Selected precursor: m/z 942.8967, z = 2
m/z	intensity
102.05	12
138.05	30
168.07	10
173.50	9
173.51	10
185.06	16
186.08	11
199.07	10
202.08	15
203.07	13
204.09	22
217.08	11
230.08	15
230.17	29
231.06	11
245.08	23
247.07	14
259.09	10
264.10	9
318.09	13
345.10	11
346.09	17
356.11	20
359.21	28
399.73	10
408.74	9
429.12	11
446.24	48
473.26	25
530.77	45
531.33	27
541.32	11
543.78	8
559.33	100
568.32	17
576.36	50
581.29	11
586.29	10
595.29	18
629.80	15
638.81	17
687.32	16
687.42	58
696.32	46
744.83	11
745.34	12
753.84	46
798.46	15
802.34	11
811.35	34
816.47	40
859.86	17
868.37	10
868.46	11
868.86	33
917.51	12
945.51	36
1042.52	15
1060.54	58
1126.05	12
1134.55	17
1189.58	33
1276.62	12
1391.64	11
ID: ESLK[TMT6plex]EEDESDDDNM
Confidence in the match: 99%
Runners-up: none found
Modified residues: a TMT 6/10/11-plex tag on K4 | Theoretical neutral mass: 1883.7781 Da | Precursor error: +0.4 ppm | Matched intensity: 60% | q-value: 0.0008 | Source protein: Proteasome subunit alpha type-3 (PSMA3, P25788) | Protein positions: 242-255
Identified fragments:
a1: 102.05
int(SD-H2O): 185.06
b2-H2O: 199.07
int(DN-CO): 202.08
int(SD): 203.07
b2: 217.08
int(DN): 230.08
intact tag: 230.17
int(DD): 231.06
int(ED): 245.08
y2-NH3: 247.07
int(EE): 259.09
y2: 264.10
int(SDD): 318.09
int(DDN): 345.10
int(DDD): 346.09
b7 2+: 530.77
b8-H2O 2+: 586.29
b8 2+: 595.29
b9-H2O 2+: 629.80
b9 2+: 638.81
b10-H2O 2+: 687.32
b4: 687.42
b10 2+: 696.32
b11-H2O 2+: 744.83
b11-H2O 2+ isotope: 745.34
b11 2+: 753.84
b5-H2O: 798.46
b12-H2O 2+: 802.34
b12 2+: 811.35
b5: 816.47
b13-NH3 2+: 859.86
b13 2+: 868.37
a6: 917.51
b6: 945.51
b7-H2O: 1042.52
b7: 1060.54
b8: 1189.58
b9: 1276.62
b10: 1391.64

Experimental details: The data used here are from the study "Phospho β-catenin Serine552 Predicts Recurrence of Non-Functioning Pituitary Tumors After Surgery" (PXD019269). The sample comes from Homo sapiens. Conditions of this sample: material: pituitary tumour tissue; clinical group: non-functioning pituitary tumour; extract: TiO2 phosphopeptide enrichment; tmt channels: non-invasive/non-recurrent (126), invasive (127, 129), recurrent (130); fraction: bRPLC fraction 8. The enzyme used for digestion was trypsin. The fragmentation method was HCD, and the measurements were made on LTQ Orbitrap.